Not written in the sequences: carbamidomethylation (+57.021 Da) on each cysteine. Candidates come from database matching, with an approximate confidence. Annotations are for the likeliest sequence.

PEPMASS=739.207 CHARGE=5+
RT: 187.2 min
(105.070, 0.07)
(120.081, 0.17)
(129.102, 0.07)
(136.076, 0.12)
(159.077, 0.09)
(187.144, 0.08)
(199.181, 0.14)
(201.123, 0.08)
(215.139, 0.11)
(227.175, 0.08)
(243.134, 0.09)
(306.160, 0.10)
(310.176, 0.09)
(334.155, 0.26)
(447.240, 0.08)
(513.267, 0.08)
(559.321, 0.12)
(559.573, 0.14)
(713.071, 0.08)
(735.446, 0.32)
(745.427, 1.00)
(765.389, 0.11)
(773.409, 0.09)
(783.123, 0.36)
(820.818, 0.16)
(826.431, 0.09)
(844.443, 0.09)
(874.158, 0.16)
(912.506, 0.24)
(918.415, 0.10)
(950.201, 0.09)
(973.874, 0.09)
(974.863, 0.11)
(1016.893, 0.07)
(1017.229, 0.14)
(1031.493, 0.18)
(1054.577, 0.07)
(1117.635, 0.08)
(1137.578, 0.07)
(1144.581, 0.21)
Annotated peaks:
310.176 y2
735.446 y12 2+
713.071 y18 3+
1117.635 y19 2+
745.427 y19 3+
783.123 y20 3+
820.818 y21 3+
874.158 y22 3+
912.506 y23 3+
950.201 y24 3+
973.874 y25 3+
1016.893 y26 3+
159.077 b2
773.409 b8
844.443 b9
129.102 y1-H2O
513.267 b6-H2O
826.431 b9-H2O
187.144 int(TL-CO)
199.181 int(LL-CO)
215.139 int(TL)
227.175 int(LL)
243.134 int(LE)
136.076 imm(Y)
1017.229 y26 3+ 13C
Leading candidate: ASGTTLLEALDCILPPTRPTDKPLRLPLQDVYK
ID confidence: good, 90%
Chemical formula: C165H275N43O50S; Explained intensity: 68%; Backbone bonds with an ion: 12 of 32

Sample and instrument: This sample is of Homo sapiens origin. Conditions of this sample: material: prostate tissue, FFPE radical prostatectomy; extract: whole cell protein extract, FASP digest; method: super-SILAC spike-in, SAX fractionation, Q Exactive. The data were collected using HCD fragmentation.